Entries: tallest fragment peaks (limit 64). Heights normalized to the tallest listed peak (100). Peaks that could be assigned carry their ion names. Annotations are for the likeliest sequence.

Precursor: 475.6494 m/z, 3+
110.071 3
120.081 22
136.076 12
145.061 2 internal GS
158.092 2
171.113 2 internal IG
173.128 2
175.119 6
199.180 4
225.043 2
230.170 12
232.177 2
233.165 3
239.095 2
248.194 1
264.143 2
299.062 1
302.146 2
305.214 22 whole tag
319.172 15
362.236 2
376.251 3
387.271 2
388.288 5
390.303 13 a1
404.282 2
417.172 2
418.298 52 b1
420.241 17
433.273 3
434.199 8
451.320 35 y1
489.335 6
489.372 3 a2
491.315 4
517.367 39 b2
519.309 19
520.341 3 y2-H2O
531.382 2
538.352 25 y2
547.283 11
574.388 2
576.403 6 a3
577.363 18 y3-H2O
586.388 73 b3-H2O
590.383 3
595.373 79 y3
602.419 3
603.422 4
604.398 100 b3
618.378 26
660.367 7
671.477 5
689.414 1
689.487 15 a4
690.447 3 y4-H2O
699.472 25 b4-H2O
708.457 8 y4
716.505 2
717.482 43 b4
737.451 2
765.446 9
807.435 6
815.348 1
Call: [TMTpro]-LVSLIGSK[TMTpro]
Match confidence: confident
PTMs: a TMTpro tag on the N-terminus and a TMTpro tag on K8 | Chemical formula: C53[13C]14H119N11[15N]4O17 | Mass error: +0.3 ppm | Matched intensity: 69% | Order not fixed by the main ion series: none

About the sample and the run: The sample was prepared from Mus musculus. Recorded for this sample: material: chondrocytes; extract: total protein (unenriched); fraction: 05. Proteins were cut into peptides with trypsin. MS used: Orbitrap Fusion Lumos.